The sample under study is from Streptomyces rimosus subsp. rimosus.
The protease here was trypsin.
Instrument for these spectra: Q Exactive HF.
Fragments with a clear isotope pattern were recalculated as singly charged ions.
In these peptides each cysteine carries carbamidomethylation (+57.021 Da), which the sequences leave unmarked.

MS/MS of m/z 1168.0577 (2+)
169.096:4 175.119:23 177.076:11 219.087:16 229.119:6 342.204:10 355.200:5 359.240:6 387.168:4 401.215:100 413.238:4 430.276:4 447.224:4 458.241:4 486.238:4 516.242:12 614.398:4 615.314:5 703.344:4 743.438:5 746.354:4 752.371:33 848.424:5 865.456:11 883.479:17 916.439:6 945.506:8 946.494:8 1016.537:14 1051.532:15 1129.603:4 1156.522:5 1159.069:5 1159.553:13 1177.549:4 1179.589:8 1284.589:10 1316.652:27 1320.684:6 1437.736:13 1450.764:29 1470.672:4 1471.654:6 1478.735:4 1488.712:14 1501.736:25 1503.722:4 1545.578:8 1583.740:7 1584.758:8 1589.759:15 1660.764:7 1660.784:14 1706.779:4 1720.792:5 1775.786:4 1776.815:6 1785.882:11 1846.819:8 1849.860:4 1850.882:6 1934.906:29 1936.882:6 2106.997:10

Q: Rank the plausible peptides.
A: IDLFADATGDHQWIHVDPER
Posterior probability: 0.99
Alternative assignments: none found

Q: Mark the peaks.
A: y3 401.215; y6 752.371; b17 1934.906; y10 1316.652; y1 175.119; y8 1051.532; y13 1589.759; y14 1660.784; y12 1488.712; parent-NH3^2 1159.553; y4 516.242; y7 865.456; y18 2106.997; b12 1284.589; b3 342.204; y16 1846.819; y9 1179.589; b14 1583.740; b2 229.119; y12-NH3 1471.654; y5 615.314; parent-H2O^2 1159.069; y7-NH3 848.424; b15 1720.792; b11 1156.522; b13 1470.672; int(DLFA) 447.224; y15 1775.786

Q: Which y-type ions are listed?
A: y1, y3, y4, y5, y6, y7, y8, y9, y10, y12, y13, y14, y15, y16 and y18.